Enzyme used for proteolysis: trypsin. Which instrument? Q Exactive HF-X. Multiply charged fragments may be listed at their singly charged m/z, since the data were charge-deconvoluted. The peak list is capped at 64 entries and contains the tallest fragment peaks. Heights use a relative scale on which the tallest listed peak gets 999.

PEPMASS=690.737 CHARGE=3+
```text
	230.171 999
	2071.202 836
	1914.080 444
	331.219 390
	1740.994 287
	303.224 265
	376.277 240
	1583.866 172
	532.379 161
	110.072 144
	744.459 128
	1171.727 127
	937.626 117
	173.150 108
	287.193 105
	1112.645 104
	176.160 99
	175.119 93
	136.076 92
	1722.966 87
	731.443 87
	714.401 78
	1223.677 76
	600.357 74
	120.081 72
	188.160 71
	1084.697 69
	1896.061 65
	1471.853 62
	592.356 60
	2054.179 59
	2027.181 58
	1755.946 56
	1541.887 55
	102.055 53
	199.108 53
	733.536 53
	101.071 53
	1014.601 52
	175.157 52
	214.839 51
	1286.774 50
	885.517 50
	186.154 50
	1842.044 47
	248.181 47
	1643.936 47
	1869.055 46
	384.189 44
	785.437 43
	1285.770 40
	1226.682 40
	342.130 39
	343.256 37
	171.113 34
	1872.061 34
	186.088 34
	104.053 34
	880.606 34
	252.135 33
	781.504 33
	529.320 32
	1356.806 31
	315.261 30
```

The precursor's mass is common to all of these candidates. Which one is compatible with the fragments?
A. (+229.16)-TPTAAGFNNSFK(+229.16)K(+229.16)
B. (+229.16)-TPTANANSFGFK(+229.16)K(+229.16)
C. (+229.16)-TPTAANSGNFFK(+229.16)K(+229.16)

Answer B: (+229.16)-TPTANANSFGFK(+229.16)K(+229.16).

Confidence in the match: 99%
Explained peaks: y1 376.277, y2 733.536, y3 880.606, y4 937.626, y5 1084.697, y6 1171.727, y7 1285.770, y8 1356.806, y10 1541.887, b1 331.219, b3 529.320, b4 600.357, b5 714.401, b6 785.437, y12-NH3 1722.966, a1 303.224, int(PTAN) 384.189, imm(F) 120.081, intact tag 230.171, y7 M+1 1286.774